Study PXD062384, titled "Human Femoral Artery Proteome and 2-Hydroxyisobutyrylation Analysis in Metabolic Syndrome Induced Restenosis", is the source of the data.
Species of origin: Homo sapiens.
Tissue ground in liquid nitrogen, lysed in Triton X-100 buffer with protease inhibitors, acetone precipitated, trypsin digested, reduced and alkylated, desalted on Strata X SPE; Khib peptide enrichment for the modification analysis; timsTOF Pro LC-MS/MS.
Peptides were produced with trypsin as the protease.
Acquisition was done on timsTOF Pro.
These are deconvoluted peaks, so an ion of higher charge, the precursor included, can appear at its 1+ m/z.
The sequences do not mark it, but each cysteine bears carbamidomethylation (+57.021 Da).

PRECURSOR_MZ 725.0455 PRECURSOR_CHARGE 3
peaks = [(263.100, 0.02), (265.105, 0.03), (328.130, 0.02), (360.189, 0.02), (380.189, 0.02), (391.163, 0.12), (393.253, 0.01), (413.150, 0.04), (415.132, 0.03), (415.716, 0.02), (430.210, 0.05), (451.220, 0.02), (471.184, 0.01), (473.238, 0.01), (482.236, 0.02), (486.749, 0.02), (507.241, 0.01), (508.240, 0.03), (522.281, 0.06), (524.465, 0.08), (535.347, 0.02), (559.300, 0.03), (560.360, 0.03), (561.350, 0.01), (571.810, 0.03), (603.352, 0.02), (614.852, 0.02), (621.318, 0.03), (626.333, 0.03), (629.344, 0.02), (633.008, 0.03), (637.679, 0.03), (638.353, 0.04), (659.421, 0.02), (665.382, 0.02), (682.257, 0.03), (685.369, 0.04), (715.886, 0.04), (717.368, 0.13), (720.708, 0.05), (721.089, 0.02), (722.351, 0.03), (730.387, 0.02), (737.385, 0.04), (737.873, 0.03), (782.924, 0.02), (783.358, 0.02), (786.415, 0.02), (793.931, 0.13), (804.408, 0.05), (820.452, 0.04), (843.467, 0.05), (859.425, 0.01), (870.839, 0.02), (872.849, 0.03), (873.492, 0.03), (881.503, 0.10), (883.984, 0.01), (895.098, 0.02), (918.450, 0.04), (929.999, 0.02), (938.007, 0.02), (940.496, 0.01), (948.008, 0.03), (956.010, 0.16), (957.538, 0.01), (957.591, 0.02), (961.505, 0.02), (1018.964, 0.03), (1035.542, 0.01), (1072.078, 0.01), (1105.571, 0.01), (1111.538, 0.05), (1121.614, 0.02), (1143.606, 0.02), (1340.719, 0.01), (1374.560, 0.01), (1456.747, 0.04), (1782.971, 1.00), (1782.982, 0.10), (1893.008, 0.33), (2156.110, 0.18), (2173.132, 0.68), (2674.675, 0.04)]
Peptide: not identified
Measured neutral mass: 2172.115 Da